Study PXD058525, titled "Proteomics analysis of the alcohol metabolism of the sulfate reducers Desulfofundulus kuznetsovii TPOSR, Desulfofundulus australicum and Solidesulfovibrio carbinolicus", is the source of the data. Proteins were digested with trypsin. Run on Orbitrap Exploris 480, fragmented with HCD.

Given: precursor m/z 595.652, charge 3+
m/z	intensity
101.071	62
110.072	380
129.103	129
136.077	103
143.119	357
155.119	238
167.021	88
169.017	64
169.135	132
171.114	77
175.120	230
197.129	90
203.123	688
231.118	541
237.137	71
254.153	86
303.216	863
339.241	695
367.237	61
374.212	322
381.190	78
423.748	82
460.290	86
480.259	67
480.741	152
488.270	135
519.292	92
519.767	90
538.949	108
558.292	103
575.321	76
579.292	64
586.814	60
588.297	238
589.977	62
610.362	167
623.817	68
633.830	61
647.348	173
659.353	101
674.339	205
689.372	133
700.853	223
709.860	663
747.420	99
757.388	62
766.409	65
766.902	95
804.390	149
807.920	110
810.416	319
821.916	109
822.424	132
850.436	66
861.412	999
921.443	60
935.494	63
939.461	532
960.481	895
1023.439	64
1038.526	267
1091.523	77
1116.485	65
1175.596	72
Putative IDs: {"GIT[-18.0106]IATAHVEYQTDKR": "85%"}
Modifications: dehydration on T3
Elemental formula: C78H125N23O25
Calculated mass: 1783.9217 Da
Intensity explained: 59%
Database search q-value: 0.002
From protein: Elongation factor Tu (tuf, A0A4P6HN18)
Neutral mass: 1783.934 Da
Residues whose order the peaks leave open: G1-I2, T13-D14
Fragment ions: 101.071: Imm-Q; 110.072: Imm-H; 136.077: Imm-Y; 143.119: a2; 169.135: int. IT[-18.0106]-28; 171.114: b2; 175.120: y1; 197.129: int. IT[-18.0106]; 237.137: int. HV; 254.153: b3; 303.216: y2; 339.241: a4; 367.237: b4; 374.212: b8^2; 381.190: int. ATAH; 423.748: b9^2; 488.270: b10^2; 519.292: y4; 519.767: y8^2; 538.949: y14^3; 579.292: y9-18^2; 588.297: y9^2; 589.977: parent-17^3; 610.362: b7; 623.817: y10^2; 633.830: b12^2; 647.348: y5; 674.339: y11^2; 700.853: y12-18^2; 709.860: y12^2; 747.420: b8; 757.388: y13-18^2; 766.409: y13^2; 807.920: y14^2; 810.416: y6; 921.443: y7-18; 939.461: y7; 1038.526: y8; 1175.596: y9